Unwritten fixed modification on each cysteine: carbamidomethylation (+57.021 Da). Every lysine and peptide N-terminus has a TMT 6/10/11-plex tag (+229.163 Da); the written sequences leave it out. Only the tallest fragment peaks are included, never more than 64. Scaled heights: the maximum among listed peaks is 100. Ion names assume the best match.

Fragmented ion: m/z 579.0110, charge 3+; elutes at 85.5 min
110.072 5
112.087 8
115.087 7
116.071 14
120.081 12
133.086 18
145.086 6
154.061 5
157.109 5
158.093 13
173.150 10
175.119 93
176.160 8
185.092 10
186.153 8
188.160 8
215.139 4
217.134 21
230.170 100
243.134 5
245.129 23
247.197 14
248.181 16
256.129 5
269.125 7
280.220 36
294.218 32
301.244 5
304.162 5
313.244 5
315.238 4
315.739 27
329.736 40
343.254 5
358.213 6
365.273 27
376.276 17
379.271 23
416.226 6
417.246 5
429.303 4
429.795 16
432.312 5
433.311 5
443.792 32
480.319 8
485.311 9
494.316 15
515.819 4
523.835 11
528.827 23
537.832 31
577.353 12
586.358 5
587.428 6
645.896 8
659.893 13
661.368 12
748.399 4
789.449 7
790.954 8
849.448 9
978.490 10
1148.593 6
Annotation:
175.12 → y1
304.16 → y2
417.25 → y3
661.37 → y5
748.40 → y6
849.45 → y7
978.49 → y8
1148.59 → y10
587.43 → b1
294.22 → b1^2
329.74 → b2^2
379.27 → b3^2
443.79 → b4^2
494.32 → b5^2
537.83 → b6^2
586.36 → b7^2
659.89 → b8^2
157.11 → y1-H2O
158.09 → y1-NH3
416.23 → y7-H2O^2
485.31 → b5-H2O^2
528.83 → b6-H2O^2
577.35 → b7-H2O^2
185.09 → internal SP
215.14 → internal IE-CO
217.13 → internal PF-CO
243.13 → internal IE
245.13 → internal PF
358.21 → internal PFI
112.09 → Imm-R-NH3
120.08 → Imm-F
230.17 → intact tag
Best hit: KAVETSPFIER
Probability correct: 99%
Precursor mass error: +1.7 ppm
Bond coverage: 10 of 10
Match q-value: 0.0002
Neutral mass: 1734.011 Da
Order not shown by the fragments: none

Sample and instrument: The biological source of the sample is Emiliania huxleyi. Proteins were proteolysed with trypsin. MS/MS on Q Exactive HF, fragmentation by HCD.